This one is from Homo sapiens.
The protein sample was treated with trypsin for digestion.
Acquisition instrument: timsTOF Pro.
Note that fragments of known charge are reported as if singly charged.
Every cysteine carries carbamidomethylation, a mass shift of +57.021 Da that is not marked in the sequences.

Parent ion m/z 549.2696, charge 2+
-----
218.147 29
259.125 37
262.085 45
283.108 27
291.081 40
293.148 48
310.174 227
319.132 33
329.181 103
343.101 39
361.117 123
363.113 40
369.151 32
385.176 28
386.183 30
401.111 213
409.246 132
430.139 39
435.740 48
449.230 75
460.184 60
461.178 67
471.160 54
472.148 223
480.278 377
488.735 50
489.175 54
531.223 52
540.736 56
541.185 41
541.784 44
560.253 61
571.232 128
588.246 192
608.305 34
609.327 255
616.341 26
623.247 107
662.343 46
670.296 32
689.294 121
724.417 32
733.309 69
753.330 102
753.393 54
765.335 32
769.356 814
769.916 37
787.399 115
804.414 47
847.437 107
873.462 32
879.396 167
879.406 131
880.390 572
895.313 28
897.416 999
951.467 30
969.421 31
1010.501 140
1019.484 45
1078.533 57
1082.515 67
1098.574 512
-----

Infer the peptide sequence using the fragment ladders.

For the precursor at m/z 549.2696 in charge state 2+, the neutral mass is 1096.525 Da.

Starting from water plus a proton (19.018), the y series reads from the C-terminus:
y2 310.174: +291.156 = a gap that may be K + Y (this step gives no order)
y3 409.246: +99.072 = V
y4 480.278: +71.032 = A
y5 609.327: +129.049 = E
y6 769.356: +160.029 = C(+57.02)
y7 897.416: +128.060 = Q
y8 1010.501: +113.085 = L/I
From the end of the y ladder to the whole peptide (MH+): 87.03 = S

The b series is read from the N-terminus and starts from a proton (1.007):
b? 329.181: +328.174 = an unread stretch
b? 689.294: +360.113 = an unread stretch
From: last b ion; to: whole peptide (MH+ - H2O); difference: 390.23 = an unread stretch

So far the sequence reads SLQCEAV<gap 291.156>, with masses in place of the unread parts. Read L as L or I.

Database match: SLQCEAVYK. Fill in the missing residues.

YK accounts for the 291.156 gap (calc. 291.158).
Its calculated mass is 1096.522 Da, and the precursor gives 1096.525.

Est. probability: 99%
Identified fragments: y2-NH3 at 293.148, y2 at 310.174, b3 at 329.181, int CEA at 361.117, y6 2+ at 385.176, y3 at 409.246, int CEAV at 460.184, y4 at 480.278, int QCEA at 489.175, int LQCE at 531.223, y5 at 609.327, b6 at 689.294, y6 at 769.356, y7-H2O at 879.406, y7-NH3 at 880.390, y7 at 897.416, y8 at 1010.501